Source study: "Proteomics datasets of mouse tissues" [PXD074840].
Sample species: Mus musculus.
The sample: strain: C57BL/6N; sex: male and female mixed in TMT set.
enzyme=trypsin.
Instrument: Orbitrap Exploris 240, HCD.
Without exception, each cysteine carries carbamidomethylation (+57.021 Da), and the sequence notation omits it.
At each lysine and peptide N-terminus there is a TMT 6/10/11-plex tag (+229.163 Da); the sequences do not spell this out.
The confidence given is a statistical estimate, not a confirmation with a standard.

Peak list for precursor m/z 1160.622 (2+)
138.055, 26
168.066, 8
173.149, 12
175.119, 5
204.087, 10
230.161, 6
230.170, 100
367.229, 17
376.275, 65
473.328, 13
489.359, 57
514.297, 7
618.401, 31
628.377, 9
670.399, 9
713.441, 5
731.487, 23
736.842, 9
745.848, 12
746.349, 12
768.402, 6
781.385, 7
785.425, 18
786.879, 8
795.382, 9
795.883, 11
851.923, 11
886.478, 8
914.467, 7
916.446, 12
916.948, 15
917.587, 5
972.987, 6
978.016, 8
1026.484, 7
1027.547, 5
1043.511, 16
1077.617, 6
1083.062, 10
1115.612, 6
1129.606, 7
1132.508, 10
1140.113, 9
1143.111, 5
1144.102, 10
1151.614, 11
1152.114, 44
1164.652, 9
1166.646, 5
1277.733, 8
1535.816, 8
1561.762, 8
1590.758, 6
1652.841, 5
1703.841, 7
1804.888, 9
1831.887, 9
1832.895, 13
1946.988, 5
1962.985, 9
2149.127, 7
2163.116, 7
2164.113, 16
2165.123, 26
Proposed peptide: HFRDEELSCSVLELK 99%
Modifications: only the fixed ones | Molecular formula: C96[13C]8H168N24[15N]2O31S | Theoretical neutral mass: 2319.2299 Da | Order taken from the database: none
Fragment ions:
230.17,cleaved tag
367.23,b1
376.28,y1
489.36,y2
514.30,b2
618.40,y3
670.40,b3
731.49,y4
736.84,b10-H2O^2
745.85,b10^2
746.35,b10^2 M+1
785.43,b4
795.38,b11^2
795.88,b11^2 M+1
851.92,b12^2
886.48,a5
914.47,b5
916.45,b13^2
916.95,b13^2 M+1
917.59,y6
972.99,b14^2
1026.48,b6-NH3
1043.51,b6
1077.62,y7
1151.61,precursor-H2O^2
1152.11,precursor-NH3^2
1164.65,y8
1277.73,y9
1535.82,y11
1831.89,b13
1832.90,b13 M+1